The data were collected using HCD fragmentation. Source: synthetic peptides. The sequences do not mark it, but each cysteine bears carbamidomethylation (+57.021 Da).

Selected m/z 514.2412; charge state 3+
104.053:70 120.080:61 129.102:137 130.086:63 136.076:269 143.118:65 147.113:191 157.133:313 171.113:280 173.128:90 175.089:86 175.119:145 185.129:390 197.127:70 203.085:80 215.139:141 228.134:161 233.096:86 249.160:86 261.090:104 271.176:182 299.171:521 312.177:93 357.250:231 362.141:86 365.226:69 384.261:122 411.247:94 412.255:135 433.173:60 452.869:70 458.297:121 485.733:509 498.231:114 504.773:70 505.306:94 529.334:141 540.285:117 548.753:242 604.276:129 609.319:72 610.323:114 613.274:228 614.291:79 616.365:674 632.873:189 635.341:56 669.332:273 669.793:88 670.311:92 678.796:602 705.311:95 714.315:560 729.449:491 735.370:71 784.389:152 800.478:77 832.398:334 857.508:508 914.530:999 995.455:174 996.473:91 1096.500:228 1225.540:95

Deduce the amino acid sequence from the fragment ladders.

The neutral mass is 1539.702 Da for the 3+ precursor at m/z 514.2412.

y ladder from the C-terminus, baseline water + proton = 19.018:
y1 175.119: +156.101 = R
y2 312.177: +137.058 = H
y3 411.247: +99.070 = V
y4 540.285: +129.038 = E
y5 669.332: +129.047 = E
y6 832.398: +163.066 = Y
y7 995.455: +163.057 = Y
y8 1096.500: +101.045 = T
y9 1225.540: +129.040 = E
From the final y ion to the full peptide (MH+): 315.17 = an unresolved gap

That gives [gap 315.17]ETYYEEVHR; these steps do not settle the rest.

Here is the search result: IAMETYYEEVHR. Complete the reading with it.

315.17 = IAM (calculated 315.162)
Peptide mass: 1539.703 Da (calculated).

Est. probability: 0.99
Peak annotations: 104.053 (imm. M), 136.076 (imm. Y), 157.133 (a2), 175.119 (y1), 185.129 (b2), 312.177 (y2), 411.247 (y3), 433.173 (int(AMET)), 452.869 (y10 3+), 498.231 (y7 2+), 540.285 (y4), 548.753 (y8 2+), 604.276 (y9-H2O 2+), 613.274 (y9 2+), 669.332 (y5), 669.793 (y10-H2O 2+), 678.796 (y10 2+), 705.311 (y11-H2O 2+), 714.315 (y11 2+), 832.398 (y6), 995.455 (y7), 1096.500 (y8), 1225.540 (y9)